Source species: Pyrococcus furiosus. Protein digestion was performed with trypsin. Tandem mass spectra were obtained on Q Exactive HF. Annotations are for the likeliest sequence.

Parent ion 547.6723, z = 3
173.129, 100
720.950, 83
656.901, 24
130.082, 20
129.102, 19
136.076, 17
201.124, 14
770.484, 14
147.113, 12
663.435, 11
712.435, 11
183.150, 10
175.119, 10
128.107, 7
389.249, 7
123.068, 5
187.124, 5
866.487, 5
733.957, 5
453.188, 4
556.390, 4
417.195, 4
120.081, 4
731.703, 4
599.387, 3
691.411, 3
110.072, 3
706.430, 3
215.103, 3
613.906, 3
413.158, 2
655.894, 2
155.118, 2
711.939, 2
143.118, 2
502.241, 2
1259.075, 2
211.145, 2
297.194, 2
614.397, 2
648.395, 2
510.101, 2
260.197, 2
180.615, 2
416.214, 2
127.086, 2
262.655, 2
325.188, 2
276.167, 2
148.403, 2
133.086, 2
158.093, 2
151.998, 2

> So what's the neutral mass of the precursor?
1639.995 Da, which is the difference m/z − 1.00728 multiplied by 3.

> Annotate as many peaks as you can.
147.113	y1 +K
260.197	y2 +L
556.390	y9²⁺
613.906	y10²⁺ +D
663.435	y11²⁺ +V
720.950	y12²⁺ +D
770.484	y13²⁺ +V
201.124	b2 +TV
691.411	b12²⁺
129.102	y1-H2O
711.939	y12-H2O²⁺
712.435	y12-NH3²⁺
173.129	a2
215.103	internal-VD

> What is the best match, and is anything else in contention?
#1 TVDVDRIIVRTLLK (very strong)

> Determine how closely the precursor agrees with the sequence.
The calculated value is m/z 547.6734, and the resulting error is -2.1 ppm.

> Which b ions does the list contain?
b2 and b12.

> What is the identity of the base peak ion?
The annotation at m/z 173.129 is a2, which stands for the first 2 residues (TV), charge 1+, minus CO.

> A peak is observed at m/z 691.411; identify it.
The peak at m/z 691.411 comes from b12²⁺, that is, the first 12 residues (TVDVDRIIVRTL), charge 2+.